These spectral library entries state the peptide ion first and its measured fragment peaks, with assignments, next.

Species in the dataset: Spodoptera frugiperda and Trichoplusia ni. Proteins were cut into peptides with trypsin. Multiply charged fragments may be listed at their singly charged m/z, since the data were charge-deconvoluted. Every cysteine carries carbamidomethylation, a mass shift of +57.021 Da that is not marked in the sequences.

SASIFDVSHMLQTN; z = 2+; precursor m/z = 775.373
110.071	0.27 (Imm-H)
120.081	1.00 (Imm-F)
129.102	0.24
131.081	0.25 (a2)
133.061	0.47 (y1)
136.076	0.33
147.113	0.20
159.076	0.32 (b2)
173.128	0.39 (int. SI-CO)
175.119	0.32
179.048	0.65
201.123	0.29 (int. SI)
217.081	0.52 (y2-NH3)
228.097	0.48 (b3-H2O)
229.118	0.16
234.108	0.45 (y2)
239.105	0.19
246.108	0.40 (b3)
261.125	0.15
310.088	0.33
332.163	0.24
341.182	0.23 (b4-H2O)
344.156	0.14 (y3-H2O)
357.177	0.20
548.164	0.18
644.388	0.41
670.328	0.16
717.301	0.16
748.425	0.15
830.382	0.27 (y7)
864.531	0.15
904.540	0.25
979.515	0.19
985.547	0.19
1075.485	0.17 (b10)
1092.609	0.17
1103.627	0.32
1188.575	0.18 (b11)
1219.594	0.29
1239.678	0.21
Assignment confidence: near certain

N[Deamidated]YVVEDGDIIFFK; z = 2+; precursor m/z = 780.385
120.081	0.08 (Imm-F)
129.102	0.08 (y1-H2O)
130.086	0.05 (y1-NH3)
136.076	0.17 (Imm-Y)
147.113	0.12 (y1)
171.149	0.14 (int. VV-CO)
199.144	0.06 (int. VV)
201.123	0.04 (int. VE-CO)
229.118	0.05 (int. VE)
251.103	1.00 (a2)
261.159	0.04 (int. IF)
267.149	0.04
279.098	0.85 (b2)
286.140	0.05 (int. GDI)
288.082	0.04 (int. DGD)
294.181	0.16 (y2)
333.145	0.10
350.171	0.04 (a3)
378.166	0.22 (b3)
399.114	0.06
401.167	0.08 (int. VEDG)
417.126	0.06 (int. EDGD)
441.250	0.27 (y3)
449.242	0.04
484.197	0.04
502.213	0.04
512.198	0.05
514.255	0.04
516.192	0.06
530.209	0.06
554.335	0.13 (y4)
629.277	0.05
643.293	0.04
667.420	0.07 (y5)
803.403	0.04
839.466	0.07 (y7)
954.492	0.09 (y8)
1065.524	0.04 (y9-H2O)
1083.535	0.16 (y9)
1182.605	0.13 (y10)
Assignment confidence: near certain

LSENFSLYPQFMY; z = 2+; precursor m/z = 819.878
110.072	0.15
115.087	0.24
120.081	1.00 (Imm-F)
129.102	0.15
130.086	0.08
136.076	0.42 (Imm-Y)
147.113	0.19
173.129	0.08 (a2)
175.119	0.29
182.081	0.17 (y1)
183.113	0.15 (b2-H2O)
185.128	0.08
187.144	0.11
198.124	0.12
201.123	0.27 (b2)
203.118	0.11
215.139	0.08
217.082	0.15
226.119	0.93
227.102	0.08
229.119	0.09
242.150	0.08
244.093	0.13
244.166	0.10
251.121	0.20
262.119	0.09
263.139	0.17
279.116	0.10
313.121	0.16 (y2)
331.129	0.10
345.141	0.16
373.187	0.50 (int. PQF)
444.212	0.13 (b4)
460.184	0.09 (y3)
504.227	0.10 (int. PQFM)
647.344	0.08
685.298	0.12 (y5)
748.409	0.14
784.405	0.08
974.508	0.41
Assignment confidence: near certain